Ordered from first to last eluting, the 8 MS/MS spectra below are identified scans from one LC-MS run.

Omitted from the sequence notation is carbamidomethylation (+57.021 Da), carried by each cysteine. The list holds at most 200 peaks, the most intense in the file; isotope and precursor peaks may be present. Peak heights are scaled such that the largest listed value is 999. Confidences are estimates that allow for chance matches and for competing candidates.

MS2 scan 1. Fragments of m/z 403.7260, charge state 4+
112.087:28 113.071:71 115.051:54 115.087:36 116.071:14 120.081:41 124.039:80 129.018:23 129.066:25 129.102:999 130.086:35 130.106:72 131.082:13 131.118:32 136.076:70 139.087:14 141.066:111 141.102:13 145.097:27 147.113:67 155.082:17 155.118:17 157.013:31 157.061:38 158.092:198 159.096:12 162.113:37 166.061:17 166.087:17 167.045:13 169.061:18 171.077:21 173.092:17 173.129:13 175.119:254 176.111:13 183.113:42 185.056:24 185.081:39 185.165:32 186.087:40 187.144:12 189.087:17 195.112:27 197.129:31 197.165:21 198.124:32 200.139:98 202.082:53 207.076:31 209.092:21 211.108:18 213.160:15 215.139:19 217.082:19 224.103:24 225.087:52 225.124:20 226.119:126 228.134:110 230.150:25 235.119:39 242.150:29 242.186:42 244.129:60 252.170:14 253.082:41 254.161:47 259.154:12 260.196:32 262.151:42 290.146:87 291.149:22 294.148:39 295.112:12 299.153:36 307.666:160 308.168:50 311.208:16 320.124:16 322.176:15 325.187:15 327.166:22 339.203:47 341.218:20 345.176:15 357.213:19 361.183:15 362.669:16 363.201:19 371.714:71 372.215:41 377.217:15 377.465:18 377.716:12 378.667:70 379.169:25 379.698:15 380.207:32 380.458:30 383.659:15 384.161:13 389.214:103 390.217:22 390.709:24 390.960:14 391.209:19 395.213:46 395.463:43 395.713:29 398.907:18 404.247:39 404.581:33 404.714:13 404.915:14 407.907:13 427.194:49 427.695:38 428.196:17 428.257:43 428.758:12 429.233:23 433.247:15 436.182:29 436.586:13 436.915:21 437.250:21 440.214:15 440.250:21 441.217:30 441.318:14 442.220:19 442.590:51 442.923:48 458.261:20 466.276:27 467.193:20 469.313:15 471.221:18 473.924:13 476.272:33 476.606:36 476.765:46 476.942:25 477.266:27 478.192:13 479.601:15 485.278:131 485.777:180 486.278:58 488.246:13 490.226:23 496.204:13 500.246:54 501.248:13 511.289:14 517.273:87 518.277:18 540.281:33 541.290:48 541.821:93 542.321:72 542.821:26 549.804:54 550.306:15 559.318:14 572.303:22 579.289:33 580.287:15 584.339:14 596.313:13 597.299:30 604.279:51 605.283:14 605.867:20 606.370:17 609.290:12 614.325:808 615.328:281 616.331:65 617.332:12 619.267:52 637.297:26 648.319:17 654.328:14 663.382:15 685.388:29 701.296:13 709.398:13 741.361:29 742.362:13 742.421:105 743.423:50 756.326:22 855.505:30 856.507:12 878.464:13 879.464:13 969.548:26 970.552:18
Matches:
- NATDKINIKPQVDR: very strong, 99%
Explained peaks: immonium R-17 112.087 | a2 158.092 | a2+i 159.096 | b2-17 169.061 | y1 175.119 | b2 186.087 | y3^2 195.112 | y2 290.146 | y2+i 291.149 | y5-17^2 299.153 | y5^2 307.666 | y5^2+i 308.168 | b6^2 322.176 | int. PQV 325.187 | int. TDK-18 327.166 | int. INI 341.218 | int. TDK 345.176 | int. DKI 357.213 | y6-17^2 363.201 | y6^2 371.714 | y6^2+i 372.215 | y3 389.214 | y3+i 390.217 | y7^2 428.257 | y7^2+i 428.758 | int. PQVD 440.214 | y11^3 442.590 | y11^3+i 442.923 | int. TDKI 458.261 | int. KINI 469.313 | y12^3 476.272 | y12^3+i 476.606 | y8-17^2 476.765 | y12^3+2i 476.942 | y8-17^2+i 477.266 | y8^2 485.278 | y4-17 500.246 | y4-17+i 501.248 | y4 517.273 | y4+i 518.277 | y9^2 541.821 | y9^2+i 542.321 | y9^2+2i 542.821 | y5-18 596.313 | y5-17 597.299 | y10^2 605.867 | y10^2+i 606.370 | y5 614.325 | y5+i 615.328 | y5+2i 616.331 | y5+3i 617.332 | y11^2 663.382 | y6 742.421 | y6+i 743.423 | y7 855.505 | y7+i 856.507 | y8 969.548 | y8+i 970.552

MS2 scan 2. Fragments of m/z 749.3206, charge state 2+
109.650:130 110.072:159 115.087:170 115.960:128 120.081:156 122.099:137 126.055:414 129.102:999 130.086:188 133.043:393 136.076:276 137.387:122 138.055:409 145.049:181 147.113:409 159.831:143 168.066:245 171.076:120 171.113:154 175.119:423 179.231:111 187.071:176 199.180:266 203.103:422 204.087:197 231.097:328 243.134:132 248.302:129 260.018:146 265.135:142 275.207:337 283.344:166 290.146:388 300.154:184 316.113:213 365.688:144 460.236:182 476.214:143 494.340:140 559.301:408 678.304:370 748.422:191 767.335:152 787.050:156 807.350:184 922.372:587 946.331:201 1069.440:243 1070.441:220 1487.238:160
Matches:
- LGEEFDETTADDR: very strong, 99%
Explained peaks: immonium F 120.081 | b2 171.113 | y1 175.119 | y2 290.146 | b3 300.154 | int. GEE 316.113 | y4 476.214 | y6 678.304 | y7 807.350 | y8 922.372 | y9 1069.440 | y9+i 1070.441

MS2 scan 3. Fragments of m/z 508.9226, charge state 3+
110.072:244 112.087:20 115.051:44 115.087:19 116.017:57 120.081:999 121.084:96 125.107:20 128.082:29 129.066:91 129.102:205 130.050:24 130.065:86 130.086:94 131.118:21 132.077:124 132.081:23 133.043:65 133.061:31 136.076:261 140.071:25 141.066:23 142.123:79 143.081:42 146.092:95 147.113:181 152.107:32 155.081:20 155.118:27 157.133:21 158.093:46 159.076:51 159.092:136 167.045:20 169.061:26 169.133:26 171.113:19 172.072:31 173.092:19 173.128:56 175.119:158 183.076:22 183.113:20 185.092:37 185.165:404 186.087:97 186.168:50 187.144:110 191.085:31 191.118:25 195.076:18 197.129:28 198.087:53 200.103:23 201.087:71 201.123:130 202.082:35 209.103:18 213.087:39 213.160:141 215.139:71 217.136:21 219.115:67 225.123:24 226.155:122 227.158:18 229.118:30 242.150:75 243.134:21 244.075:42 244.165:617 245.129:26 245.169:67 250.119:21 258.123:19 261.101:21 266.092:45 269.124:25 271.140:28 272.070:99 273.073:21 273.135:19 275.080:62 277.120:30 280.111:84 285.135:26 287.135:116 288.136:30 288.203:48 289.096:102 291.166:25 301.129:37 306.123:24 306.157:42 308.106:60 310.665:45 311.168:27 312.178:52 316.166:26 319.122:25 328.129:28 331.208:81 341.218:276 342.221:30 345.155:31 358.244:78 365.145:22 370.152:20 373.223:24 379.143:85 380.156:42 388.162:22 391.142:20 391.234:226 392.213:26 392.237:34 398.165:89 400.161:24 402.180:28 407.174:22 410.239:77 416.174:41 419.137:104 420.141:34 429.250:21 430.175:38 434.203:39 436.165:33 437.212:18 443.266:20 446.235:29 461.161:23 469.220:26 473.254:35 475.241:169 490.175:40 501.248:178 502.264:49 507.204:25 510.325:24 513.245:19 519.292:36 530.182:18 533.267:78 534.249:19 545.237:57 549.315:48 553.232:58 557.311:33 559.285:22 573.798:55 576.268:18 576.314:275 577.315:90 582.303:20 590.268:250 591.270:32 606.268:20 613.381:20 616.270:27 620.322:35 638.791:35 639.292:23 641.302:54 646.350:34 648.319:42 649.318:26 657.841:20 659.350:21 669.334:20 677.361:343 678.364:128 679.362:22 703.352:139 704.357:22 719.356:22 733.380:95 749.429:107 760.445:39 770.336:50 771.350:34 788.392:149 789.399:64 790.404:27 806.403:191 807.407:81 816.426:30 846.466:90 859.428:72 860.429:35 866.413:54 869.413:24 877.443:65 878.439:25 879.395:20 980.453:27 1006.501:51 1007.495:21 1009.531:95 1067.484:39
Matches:
- VIQCFAETGQFPK: very strong, 99%
Explained peaks: immonium F 120.081 | immonium F+i 121.084 | y1-18 129.102 | y1-17 130.086 | immonium C(cam) 133.043 | int. TG-18 141.066 | y1 147.113 | int. GQ-28 158.093 | int. TG 159.076 | int. AE-28 173.092 | int. AE-18 183.076 | a2 185.165 | int. GQ 186.087 | a2+i 186.168 | int. AE 201.087 | b2 213.160 | y2-18 226.155 | y2-18+i 227.158 | int. IQ 242.150 | y2 244.165 | int. FP 245.129 | y2+i 245.169 | int. QC-28 261.101 | int. TGQ-18 269.124 | int. CF-28 280.111 | int. TGQ 287.135 | int. TGQ+i 288.136 | int. QC 289.096 | int. CF 308.106 | b3 341.218 | b3+i 342.221 | y3-18 373.223 | int. CFA 379.143 | y3 391.234 | y3+i 392.237 | int. IQC 402.180 | int. ETGQ 416.174 | int. TGQF 434.203 | int. QCF 436.165 | a4 473.254 | b4 501.248 | y4-17 502.264 | int. QCFA 507.204 | y4 519.292 | y5-17 559.285 | y5 576.314 | y5+i 577.315 | a5 620.322 | b5 648.319 | b5+i 649.318 | y6-18 659.350 | y6 677.361 | y6+i 678.364 | y6+2i 679.362 | b6 719.356 | y7-18 788.392 | y7-18+i 789.399 | y7-18+2i 790.404 | y7 806.403 | y7+i 807.407 | y8-18 859.428 | y8-18+i 860.429 | y8 877.443 | y8+i 878.439 | y9-18 1006.501
Likely interfering peptide: NCWSNYLDYHR, charge 3, m/z 509.89; its peaks: y1 175.119 | b2 275.080 | y2 312.178 | b3 461.161 | y3 475.241 | y4 590.268 | y5 703.352 | y6 866.413 | y7 980.453 | y8 1067.484

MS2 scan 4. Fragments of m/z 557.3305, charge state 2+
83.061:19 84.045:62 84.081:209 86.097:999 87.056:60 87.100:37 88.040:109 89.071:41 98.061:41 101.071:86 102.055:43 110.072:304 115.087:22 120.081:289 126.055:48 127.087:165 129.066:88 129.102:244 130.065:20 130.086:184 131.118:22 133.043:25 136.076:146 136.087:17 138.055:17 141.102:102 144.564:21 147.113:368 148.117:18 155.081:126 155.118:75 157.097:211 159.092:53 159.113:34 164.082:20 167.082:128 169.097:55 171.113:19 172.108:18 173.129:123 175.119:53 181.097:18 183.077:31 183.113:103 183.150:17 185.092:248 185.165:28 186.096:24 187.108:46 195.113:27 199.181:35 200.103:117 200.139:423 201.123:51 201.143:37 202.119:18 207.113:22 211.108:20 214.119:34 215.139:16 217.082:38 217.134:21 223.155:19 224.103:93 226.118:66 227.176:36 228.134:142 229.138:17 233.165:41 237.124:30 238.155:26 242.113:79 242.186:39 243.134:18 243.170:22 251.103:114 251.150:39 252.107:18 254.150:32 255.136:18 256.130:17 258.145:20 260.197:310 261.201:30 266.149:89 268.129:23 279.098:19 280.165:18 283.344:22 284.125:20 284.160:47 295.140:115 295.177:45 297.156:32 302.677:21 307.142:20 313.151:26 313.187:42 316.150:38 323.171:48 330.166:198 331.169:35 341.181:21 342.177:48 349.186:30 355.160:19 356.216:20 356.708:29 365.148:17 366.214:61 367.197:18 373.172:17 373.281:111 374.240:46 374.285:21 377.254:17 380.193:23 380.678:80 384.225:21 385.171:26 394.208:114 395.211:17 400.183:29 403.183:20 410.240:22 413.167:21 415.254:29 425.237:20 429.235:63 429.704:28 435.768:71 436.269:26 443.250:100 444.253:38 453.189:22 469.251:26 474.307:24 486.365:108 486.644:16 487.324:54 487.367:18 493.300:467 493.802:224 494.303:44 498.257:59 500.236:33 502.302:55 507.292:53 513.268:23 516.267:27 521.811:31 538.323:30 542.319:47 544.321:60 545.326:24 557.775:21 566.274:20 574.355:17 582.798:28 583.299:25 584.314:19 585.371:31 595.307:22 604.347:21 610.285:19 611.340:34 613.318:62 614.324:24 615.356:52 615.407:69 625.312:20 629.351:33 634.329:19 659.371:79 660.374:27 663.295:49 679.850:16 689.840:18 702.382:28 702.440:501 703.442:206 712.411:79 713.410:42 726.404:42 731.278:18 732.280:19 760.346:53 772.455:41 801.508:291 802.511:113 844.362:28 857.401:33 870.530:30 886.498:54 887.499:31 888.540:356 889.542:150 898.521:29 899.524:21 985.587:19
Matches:
- AGPSVSELILK: very strong, 99%
Explained peaks: immonium E-18 84.045 | immonium K-17 84.081 | immonium L/I 86.097 | immonium L/I+i 87.100 | a2 101.071 | immonium E 102.055 | b2 129.066 | y1-18 129.102 | y1-17 130.086 | y1 147.113 | y1+i 148.117 | int. GPS-18 224.103 | b3 226.118 | int. GPS 242.113 | y2-18 242.186 | y2-17 243.170 | y2 260.197 | y2+i 261.201 | int. PSV-18 266.149 | int. PSV 284.160 | b4-18 295.140 | b4 313.151 | int. VSE 316.150 | int. SEL 330.166 | int. SEL+i 331.169 | int. GPSV 341.181 | int. ELI 356.216 | y3 373.281 | y3+i 374.285 | b5-18 394.208 | b5-18+i 395.211 | int. SVSE 403.183 | int. VSEL 429.235 | y8-18^2 435.768 | y8-18^2+i 436.269 | int. SELI 443.250 | int. SELI+i 444.253 | y4 486.365 | y4+i 487.367 | y9^2 493.300 | y9^2+i 493.802 | y9^2+2i 494.303 | int. PSVSE 500.236 | y10^2 521.811 | b7-18 610.285 | int. PSVSEL 613.318 | int. PSVSEL+i 614.324 | y5 615.407 | y6 702.440 | y6+i 703.442 | y7 801.508 | y7+i 802.511 | y8-18 870.530 | y8 888.540 | y8+i 889.542 | y9 985.587

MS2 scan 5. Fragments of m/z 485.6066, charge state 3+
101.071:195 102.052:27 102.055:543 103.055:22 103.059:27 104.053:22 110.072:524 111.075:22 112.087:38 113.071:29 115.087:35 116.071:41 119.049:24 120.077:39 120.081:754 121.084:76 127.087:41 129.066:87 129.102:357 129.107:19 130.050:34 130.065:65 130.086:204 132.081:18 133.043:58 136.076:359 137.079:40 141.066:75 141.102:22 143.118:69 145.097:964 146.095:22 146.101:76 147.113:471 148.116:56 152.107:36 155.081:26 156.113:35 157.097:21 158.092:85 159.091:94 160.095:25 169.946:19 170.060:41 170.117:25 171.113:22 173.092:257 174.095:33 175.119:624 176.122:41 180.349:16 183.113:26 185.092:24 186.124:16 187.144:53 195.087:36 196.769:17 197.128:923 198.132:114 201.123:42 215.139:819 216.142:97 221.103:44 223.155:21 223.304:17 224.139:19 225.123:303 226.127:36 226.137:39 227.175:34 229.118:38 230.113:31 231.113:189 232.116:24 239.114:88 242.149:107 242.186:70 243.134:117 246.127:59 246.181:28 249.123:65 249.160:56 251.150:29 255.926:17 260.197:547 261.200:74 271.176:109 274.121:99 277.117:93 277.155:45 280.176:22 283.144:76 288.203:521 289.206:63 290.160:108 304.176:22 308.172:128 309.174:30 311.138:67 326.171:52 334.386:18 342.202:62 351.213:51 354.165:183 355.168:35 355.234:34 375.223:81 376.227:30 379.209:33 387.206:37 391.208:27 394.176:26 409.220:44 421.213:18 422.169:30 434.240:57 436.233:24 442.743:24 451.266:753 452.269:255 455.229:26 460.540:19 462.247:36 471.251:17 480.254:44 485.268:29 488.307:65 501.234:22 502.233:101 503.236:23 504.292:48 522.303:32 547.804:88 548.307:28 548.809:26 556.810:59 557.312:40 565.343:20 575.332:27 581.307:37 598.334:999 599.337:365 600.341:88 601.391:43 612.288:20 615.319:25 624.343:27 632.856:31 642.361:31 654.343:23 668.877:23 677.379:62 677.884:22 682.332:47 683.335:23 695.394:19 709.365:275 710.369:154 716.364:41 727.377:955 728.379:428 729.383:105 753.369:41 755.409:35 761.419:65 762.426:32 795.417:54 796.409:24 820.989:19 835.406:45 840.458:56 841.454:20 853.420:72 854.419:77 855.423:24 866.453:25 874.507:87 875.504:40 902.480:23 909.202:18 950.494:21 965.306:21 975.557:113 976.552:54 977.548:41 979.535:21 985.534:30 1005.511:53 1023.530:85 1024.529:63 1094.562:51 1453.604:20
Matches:
- TAGLHTLCLLDIK: very strong, 99%
Explained peaks: immonium H 110.072 | immonium H+i 111.075 | y1-18 129.102 | y1-17 130.086 | immonium C(cam) 133.043 | a2 145.097 | a2+i 146.101 | y1 147.113 | y1+i 148.116 | b2-18 155.081 | b2 173.092 | b2+i 174.095 | b3 230.113 | int. AGL 242.149 | y2-18 242.186 | y2 260.197 | y2+i 261.200 | int. GLH 308.172 | int. GLH+i 309.174 | int. LLD 342.202 | y3 375.223 | y3+i 376.227 | int. AGLH 379.209 | int. LCL 387.206 | int. GLHT 409.220 | b5-18 462.247 | b5 480.254 | y4 488.307 | int. CLLD 502.233 | int. CLLD+i 503.236 | y9-18^2 547.804 | y9-18^2+i 548.307 | y9-18^2+2i 548.809 | y9^2 556.810 | y9^2+i 557.312 | b6 581.307 | y5 601.391 | y11-18^2 632.856 | y12^2 677.379 | y12^2+i 677.884 | y6 761.419 | y6+i 762.426 | b8 854.419 | b8+i 855.423 | y7 874.507 | y7+i 875.504 | y8 975.557 | y8+i 976.552 | y8+2i 977.548

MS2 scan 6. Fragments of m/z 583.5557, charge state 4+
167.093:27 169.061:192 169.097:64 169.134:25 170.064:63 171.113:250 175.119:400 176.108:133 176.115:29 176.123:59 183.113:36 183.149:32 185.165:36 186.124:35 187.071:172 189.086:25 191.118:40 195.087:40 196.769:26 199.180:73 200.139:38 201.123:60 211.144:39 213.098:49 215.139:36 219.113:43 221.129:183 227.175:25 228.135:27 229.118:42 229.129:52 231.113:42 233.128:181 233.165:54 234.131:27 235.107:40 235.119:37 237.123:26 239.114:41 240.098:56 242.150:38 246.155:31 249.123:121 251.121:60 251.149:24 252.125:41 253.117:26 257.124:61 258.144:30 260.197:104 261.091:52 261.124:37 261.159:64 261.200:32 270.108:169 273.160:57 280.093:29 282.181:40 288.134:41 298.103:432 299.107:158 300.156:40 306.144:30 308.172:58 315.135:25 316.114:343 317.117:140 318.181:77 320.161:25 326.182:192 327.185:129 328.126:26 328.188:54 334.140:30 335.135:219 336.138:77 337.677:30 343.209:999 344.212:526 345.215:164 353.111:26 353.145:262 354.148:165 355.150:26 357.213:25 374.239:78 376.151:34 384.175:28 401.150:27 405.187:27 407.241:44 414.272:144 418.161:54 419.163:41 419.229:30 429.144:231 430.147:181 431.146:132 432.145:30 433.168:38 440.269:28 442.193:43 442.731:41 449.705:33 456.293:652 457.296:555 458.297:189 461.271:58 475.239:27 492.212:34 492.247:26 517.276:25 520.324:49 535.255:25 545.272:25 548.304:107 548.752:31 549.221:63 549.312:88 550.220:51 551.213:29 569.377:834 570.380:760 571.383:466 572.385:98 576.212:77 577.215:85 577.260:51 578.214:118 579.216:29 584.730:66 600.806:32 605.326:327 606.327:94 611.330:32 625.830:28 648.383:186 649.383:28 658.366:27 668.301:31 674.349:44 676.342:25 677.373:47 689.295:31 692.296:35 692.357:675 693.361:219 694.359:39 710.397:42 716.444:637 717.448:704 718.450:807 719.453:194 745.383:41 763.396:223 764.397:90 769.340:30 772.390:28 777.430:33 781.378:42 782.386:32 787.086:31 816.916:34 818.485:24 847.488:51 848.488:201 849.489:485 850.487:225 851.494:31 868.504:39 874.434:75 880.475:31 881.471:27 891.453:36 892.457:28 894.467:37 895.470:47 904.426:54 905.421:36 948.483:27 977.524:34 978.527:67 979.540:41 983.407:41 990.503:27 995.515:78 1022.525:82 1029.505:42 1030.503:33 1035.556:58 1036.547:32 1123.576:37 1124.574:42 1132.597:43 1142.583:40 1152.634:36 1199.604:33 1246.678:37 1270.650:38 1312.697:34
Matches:
- VAFTGSTEVGHLIQQASGSSNLK: very strong, 99%
Explained peaks: b2 171.113 | y2 260.197 | b3 318.181 | y7-18^2 337.677 | y3-17 357.213 | y3 374.239 | b4 419.229 | y4 461.271 | b6-18 545.272 | y5 548.304 | y6 605.326 | y6+i 606.327 | y7-18 674.349 | y7 692.357 | y7+i 693.361 | y7+2i 694.359 | y8-18 745.383 | y8 763.396 | y8+i 764.397 | b9-18 874.434 | y9 891.453 | y9+i 892.457 | y19-17^2 948.483 | y11 1132.597 | b12 1199.604 | b13 1312.697

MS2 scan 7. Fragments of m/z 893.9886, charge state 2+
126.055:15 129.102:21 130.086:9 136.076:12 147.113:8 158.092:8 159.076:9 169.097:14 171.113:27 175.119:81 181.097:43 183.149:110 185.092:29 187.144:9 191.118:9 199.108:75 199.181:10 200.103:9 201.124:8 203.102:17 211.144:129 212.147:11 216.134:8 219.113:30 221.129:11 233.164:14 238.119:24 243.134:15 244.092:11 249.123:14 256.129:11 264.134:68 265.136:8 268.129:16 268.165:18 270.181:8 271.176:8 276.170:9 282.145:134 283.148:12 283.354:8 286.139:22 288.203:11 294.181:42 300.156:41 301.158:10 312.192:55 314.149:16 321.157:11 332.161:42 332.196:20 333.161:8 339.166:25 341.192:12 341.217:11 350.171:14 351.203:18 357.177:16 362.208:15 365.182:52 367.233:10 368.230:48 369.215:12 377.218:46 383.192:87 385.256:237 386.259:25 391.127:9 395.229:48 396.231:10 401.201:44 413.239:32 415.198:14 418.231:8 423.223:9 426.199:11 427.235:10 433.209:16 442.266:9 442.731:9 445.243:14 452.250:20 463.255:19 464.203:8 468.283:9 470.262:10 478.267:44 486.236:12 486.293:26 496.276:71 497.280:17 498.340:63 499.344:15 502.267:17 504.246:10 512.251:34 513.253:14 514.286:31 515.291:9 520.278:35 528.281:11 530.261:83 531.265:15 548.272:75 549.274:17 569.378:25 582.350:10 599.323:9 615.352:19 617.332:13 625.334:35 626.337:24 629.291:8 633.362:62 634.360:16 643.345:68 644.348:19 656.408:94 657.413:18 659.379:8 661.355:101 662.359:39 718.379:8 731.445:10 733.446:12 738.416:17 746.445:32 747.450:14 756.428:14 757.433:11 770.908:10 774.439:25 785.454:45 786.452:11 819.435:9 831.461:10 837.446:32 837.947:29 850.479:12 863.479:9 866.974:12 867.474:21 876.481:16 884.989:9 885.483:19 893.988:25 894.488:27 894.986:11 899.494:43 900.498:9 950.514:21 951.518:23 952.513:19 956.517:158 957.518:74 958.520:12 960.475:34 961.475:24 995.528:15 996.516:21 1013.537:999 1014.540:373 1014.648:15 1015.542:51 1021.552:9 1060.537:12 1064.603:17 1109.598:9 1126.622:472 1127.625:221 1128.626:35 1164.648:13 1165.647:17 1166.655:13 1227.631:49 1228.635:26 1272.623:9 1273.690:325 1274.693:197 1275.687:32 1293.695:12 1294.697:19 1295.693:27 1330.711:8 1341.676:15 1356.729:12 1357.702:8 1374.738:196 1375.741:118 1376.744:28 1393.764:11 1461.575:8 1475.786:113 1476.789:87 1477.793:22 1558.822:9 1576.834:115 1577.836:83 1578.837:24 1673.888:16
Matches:
- LPTTTFIGGNESALPLR: very strong, 99%
Explained peaks: y1-17 158.092 | int. SA 159.076 | int. IG 171.113 | y1 175.119 | int. PT-18 181.097 | a2 183.149 | int. TT-18 185.092 | int. PT 199.108 | int. TT 203.102 | b2 211.144 | b2+i 212.147 | int. TF-28 221.129 | int. NE 244.092 | int. TF 249.123 | y2-17 271.176 | int. PTT-18 282.145 | int. PTT-18+i 283.148 | y2 288.203 | b3-18 294.181 | int. PTT 300.156 | int. PTT+i 301.158 | b3 312.192 | int. TTF-18 332.161 | int. TTF-18+i 333.161 | int. TTF 350.171 | int. TFI 362.208 | y3-17 368.230 | int. SALP 369.215 | y3 385.256 | y3+i 386.259 | b4-18 395.229 | b4-18+i 396.231 | int. PTTT 401.201 | b4 413.239 | int. TTFI 463.255 | a5 486.293 | b5-18 496.276 | b5-18+i 497.280 | y4 498.340 | y4+i 499.344 | b5 514.286 | b5+i 515.291 | int. PTTTF 548.272 | int. PTTTF+i 549.274 | y5 569.378 | a6 633.362 | a6+i 634.360 | b6-18 643.345 | b6-18+i 644.348 | y6 656.408 | y6+i 657.413 | b6 661.355 | b6+i 662.359 | a7 746.445 | a7+i 747.450 | b7-18 756.428 | b7-18+i 757.433 | b7 774.439 | y7 785.454 | y7+i 786.452 | b8 831.461 | y16^2 837.446 | y16^2+i 837.947 | p-18^2 884.989 | p-17^2 885.483 | p^2 893.988 | p^2+i 894.488 | p^2+2i 894.986 | y8 899.494 | y8+i 900.498 | y9 956.517 | y9+i 957.518 | y9+2i 958.520 | y10-18 995.528 | y10-17 996.516 | y10 1013.537 | y10+i 1014.540 | y10+2i 1015.542 | y11-17 1109.598 | y11 1126.622 | y11+i 1127.625 | y11+2i 1128.626 | y12 1273.690 | y12+i 1274.693 | y12+2i 1275.687 | y13-18 1356.729 | y13-17 1357.702 | y13 1374.738 | y13+i 1375.741 | y13+2i 1376.744 | y14 1475.786 | y14+i 1476.789 | y14+2i 1477.793 | y15-18 1558.822 | y15 1576.834 | y15+i 1577.836 | y15+2i 1578.837 | y16 1673.888

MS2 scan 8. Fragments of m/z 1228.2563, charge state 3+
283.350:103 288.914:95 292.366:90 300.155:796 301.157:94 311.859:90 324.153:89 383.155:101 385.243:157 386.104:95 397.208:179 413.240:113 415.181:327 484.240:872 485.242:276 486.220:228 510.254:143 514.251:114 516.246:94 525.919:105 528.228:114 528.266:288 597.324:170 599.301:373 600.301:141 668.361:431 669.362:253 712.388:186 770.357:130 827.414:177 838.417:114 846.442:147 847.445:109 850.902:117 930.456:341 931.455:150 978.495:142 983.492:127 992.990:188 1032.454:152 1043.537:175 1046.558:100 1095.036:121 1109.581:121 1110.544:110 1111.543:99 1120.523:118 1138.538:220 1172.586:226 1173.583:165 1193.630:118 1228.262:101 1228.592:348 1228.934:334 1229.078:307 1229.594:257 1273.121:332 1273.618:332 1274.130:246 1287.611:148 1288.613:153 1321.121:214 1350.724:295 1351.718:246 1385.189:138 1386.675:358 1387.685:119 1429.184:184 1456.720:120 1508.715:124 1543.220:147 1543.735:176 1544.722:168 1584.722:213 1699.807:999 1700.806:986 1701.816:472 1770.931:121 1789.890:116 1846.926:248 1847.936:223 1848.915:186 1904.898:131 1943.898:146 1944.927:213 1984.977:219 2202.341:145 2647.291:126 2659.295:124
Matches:
- ALDLDALDSSHPIEVNVGHPSEVDEIFDAISYSK: strong, 90%
Explained peaks: b3 300.155 | b3+i 301.157 | a4 385.243 | y3 397.208 | b4 413.240 | int. DLDA 415.181 | y4 484.240 | y4+i 485.242 | b5-18 510.254 | int. PSEVD 528.228 | b5 528.266 | y5 597.324 | b6 599.301 | b6+i 600.301 | y6 668.361 | y6+i 669.362 | b7 712.388 | b8 827.414 | y8 930.456 | y8+i 931.455 | b19-18^2 983.492 | y9 1043.537 | a11 1110.544 | a11+i 1111.543 | b11-18 1120.523 | b11 1138.538 | y10 1172.586 | y10+i 1173.583 | p^3 1228.262 | p^3+i 1228.592 | p^3+2i 1228.934 | y23^2 1273.121 | y23^2+i 1273.618 | y23^2+2i 1274.130 | y11 1287.611 | y11+i 1288.613 | y12 1386.675 | y12+i 1387.685 | y15 1699.807 | y15+i 1700.806 | y15+2i 1701.816 | b17 1789.890 | b18 1846.926 | b18+i 1847.936

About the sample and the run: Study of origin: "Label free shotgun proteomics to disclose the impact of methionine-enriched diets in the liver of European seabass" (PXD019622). The material is from Dicentrarchus labrax. Recorded for this sample: material: liver; time: 85 days of feeding. Cleaved with trypsin. The mass spectrometer was Q Exactive.